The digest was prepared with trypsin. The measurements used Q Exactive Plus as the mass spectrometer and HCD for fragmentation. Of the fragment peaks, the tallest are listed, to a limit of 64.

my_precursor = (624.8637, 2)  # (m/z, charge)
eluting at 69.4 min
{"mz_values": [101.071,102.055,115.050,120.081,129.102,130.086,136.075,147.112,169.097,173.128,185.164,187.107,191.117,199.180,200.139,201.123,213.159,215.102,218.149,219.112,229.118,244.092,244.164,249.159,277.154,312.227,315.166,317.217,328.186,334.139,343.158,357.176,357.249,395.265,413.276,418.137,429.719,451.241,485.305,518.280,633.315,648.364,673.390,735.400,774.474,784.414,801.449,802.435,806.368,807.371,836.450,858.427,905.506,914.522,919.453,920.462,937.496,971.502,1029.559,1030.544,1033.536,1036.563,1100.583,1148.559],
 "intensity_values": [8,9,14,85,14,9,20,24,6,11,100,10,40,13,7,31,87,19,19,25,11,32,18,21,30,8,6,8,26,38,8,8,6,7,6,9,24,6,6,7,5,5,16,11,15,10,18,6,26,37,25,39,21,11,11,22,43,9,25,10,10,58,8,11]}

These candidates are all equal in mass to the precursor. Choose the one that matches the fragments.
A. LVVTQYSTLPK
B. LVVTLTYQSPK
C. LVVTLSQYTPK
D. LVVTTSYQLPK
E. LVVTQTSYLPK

Choice D, LVVTTSYQLPK. b and y ions with a match: 9 for A, 8 for B, 8 for C, 12 for D and 9 for E.

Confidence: very strong, 99%
Fragment annotation:
147.112  y1
244.164  y2
357.249  y3
485.305  y4
648.364  y5
735.400  y6
836.450  y7
937.496  y8
1036.563  y9
213.159  b2
312.227  b3
413.276  b4
129.102  y1-H2O
130.086  y1-NH3
920.462  y8-NH3
395.265  b4-H2O
185.164  a2
101.071  imm. Q
136.075  imm. Y
Another precursor seems to contribute: VDLIC(cam)QELEK [z=2] - b2 215.102, b3 328.186, y4 518.280, y6 806.368, y7 919.453